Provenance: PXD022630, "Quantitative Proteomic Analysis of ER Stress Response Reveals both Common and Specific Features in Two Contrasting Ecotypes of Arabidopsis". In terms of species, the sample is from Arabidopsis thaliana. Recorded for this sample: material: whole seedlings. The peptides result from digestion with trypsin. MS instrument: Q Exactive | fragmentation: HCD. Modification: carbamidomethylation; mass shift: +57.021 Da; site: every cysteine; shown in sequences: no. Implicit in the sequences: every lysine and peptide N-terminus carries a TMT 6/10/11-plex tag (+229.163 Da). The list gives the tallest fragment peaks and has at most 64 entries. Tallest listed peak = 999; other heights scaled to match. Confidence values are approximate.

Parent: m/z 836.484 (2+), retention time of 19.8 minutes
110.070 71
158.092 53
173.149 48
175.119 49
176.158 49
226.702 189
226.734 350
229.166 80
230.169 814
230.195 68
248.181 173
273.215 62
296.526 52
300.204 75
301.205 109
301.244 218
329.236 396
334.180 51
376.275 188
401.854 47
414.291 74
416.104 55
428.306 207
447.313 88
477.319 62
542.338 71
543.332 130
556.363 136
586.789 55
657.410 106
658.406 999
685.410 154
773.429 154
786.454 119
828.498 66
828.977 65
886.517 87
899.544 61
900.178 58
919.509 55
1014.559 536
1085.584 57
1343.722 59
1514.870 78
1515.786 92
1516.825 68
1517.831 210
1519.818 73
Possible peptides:
#1 VVQETIDPNAK (99%)
Molecular formula: C68[13C]8H128N16[15N]2O23
Matched intensity: 61%
Bond coverage: 9 of 10
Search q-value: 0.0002
Precursor neutral mass: 1670.953 Da
Residues whose order the peaks leave open: P8-N9
Peak labels: cleaved tag (230.169) | a1 (301.244) | b1 (329.236) | y1 (376.275) | b2 (428.306) | y2 (447.313) | b3 (556.363) | a4 (657.410) | y4 (658.406) | b4 (685.410) | y5 (773.429) | b5 (786.454) | y6 (886.517) | b6 (899.544) | b7 (1014.559) | y10 (1343.722)